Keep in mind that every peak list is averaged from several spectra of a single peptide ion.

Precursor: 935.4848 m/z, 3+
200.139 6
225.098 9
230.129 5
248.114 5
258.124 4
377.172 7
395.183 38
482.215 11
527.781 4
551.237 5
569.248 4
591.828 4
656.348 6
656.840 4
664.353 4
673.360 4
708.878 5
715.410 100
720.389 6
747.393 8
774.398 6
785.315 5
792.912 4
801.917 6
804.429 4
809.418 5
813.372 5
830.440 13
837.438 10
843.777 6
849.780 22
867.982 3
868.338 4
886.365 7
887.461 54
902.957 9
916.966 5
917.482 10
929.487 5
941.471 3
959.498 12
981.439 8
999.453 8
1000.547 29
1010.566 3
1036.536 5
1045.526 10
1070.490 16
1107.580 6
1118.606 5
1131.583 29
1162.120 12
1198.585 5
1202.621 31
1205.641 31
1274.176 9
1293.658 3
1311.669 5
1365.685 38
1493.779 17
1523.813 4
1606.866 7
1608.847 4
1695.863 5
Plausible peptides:
1. AWHSSSETIAKIKYAMIGDPTGALTR (99%)
Mods: none
Monoisotopic mass: 2803.4327 Da
Explained intensity: 85%
Cleavages seen: 17 of 25
Species: Escherichia coli
Fragment ions:
200.139 6 internal AK
225.098 9 internal HS
230.129 5 a2
248.114 5 ?
258.124 4 b2
377.172 7 b3-H2O
395.183 38 b3
482.215 11 b4
527.781 4 ?
551.237 5 b5-H2O
569.248 4 b5
591.828 4 ?
656.348 6 ?
656.840 4 ?
664.353 4 ?
673.360 4 ?
708.878 5 ?
715.410 100 y7
720.389 6 b13++
747.393 8 y14++
774.398 6 ?
785.315 5 b7
792.912 4 b14-H2O++
801.917 6 b14++
804.429 4 ?
809.418 5 ?
813.372 5 ?
830.440 13 y8
837.438 10 b15++
843.777 6 ?
849.780 22 y24+++
867.982 3 y16++
868.338 4 ?
886.365 7 b8
887.461 54 y9
902.957 9 b16++
916.966 5 ?
917.482 10 ?
929.487 5 parent-H2O+++
941.471 3 ?
959.498 12 b17++
981.439 8 b9-H2O
999.453 8 b9
1000.547 29 y10
1010.566 3 y19++
1036.536 5 ?
1045.526 10 b19++
1070.490 16 b10
1107.580 6 ?
1118.606 5 y21++
1131.583 29 y11
1162.120 12 y22++
1198.585 5 b11
1202.621 31 y12
1205.641 31 y23++
1274.176 9 y24++
1293.658 3 b12-H2O
1311.669 5 b12
1365.685 38 y13
1493.779 17 y14
1523.813 4 ?
1606.866 7 y15
1608.847 4 ?
1695.863 5 ?

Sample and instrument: The biological source of the sample is Escherichia coli. Fragmented by HCD.